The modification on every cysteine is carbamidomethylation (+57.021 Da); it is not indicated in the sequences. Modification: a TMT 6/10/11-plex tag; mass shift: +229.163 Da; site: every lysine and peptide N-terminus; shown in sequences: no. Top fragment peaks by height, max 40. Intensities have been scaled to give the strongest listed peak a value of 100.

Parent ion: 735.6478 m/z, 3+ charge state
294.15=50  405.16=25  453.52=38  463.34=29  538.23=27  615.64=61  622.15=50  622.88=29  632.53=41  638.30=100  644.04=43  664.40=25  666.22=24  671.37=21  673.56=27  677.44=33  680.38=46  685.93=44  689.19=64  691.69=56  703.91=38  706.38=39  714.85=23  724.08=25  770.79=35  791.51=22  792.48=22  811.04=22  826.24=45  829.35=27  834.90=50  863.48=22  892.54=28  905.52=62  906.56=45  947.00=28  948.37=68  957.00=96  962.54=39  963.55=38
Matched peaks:
294.15: y2
405.16: y3-H2O
538.23: y4
615.64: b10++
666.22: y5
677.44: b5
689.19: b11++
770.79: b12++
791.51: b6
829.35: y6
834.90: b13++
905.52: b7
906.56: b7 iso1
Call: TTSSANNPNLM[+15.9949]YQDECD (confidence 90%)
Mods: oxidation on M11
Theoretical neutral mass: 2203.9201 Da
Intensity explained: 33%
Organism: Homo sapiens
Measured neutral mass: 2203.922 Da
Termini: one end was not made by the enzyme

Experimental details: The sample analysed here came from Homo sapiens. Digested with trypsin. The instrument in this experiment was Orbitrap Fusion Lumos; ions were fragmented by CID. Low-resolution MS/MS; allow 0.5 m/z on fragment masses.